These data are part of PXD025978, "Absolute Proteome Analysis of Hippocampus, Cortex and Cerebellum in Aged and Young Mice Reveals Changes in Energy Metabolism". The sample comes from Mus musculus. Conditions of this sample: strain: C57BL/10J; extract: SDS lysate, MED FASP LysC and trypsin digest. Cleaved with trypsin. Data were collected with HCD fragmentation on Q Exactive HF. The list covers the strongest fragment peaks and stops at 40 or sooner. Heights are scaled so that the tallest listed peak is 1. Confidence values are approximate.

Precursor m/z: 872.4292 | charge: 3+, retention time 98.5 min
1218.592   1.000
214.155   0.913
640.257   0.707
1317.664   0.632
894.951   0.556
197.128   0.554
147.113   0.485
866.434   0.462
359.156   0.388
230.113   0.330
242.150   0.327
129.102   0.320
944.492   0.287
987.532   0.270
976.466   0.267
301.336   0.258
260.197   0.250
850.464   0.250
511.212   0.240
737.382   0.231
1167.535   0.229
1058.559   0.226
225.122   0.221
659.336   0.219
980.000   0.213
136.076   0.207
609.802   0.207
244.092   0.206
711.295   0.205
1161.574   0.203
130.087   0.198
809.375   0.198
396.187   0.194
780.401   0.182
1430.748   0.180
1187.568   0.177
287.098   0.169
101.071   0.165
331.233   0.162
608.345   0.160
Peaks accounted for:
147.113	y1
260.197	y2
331.233	y3
608.345	y5
737.382	y6
850.464	y7
987.532	y8
1058.559	y9
1161.574	y10
1218.592	y11
609.802	y11++
1317.664	y12
659.336	y12++
1430.748	y13
780.401	y14++
894.951	y16++
944.492	y17++
980.000	y18++
1187.568	y22++
242.150	b2
129.102	y1-H2O
130.087	y1-NH3
225.122	b2-NH3
396.187	b4-H2O
511.212	b5-NH3
640.257	b6-NH3
711.295	b7-NH3
809.375	b8-H2O
1167.535	b11-H2O
101.071	a1
214.155	a2
866.434	prec-H2O+++
230.113	internal TQ
244.092	internal NE
287.098	internal GDN
359.156	internal TQE
136.076	imm(Y)
Candidates:
- QLGDNEAVTQEIVGCAHLENYALK | 0.99
Modifications: none
Calculated mass: 2614.2697 Da
Precursor mass error: -1.5 ppm
Backbone bonds with an ion: 17 of 23
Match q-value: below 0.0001
Species: Mus musculus
Order not fixed by the main ion series: Q1-L2, G3-E6, T9-Q10, N20-Y21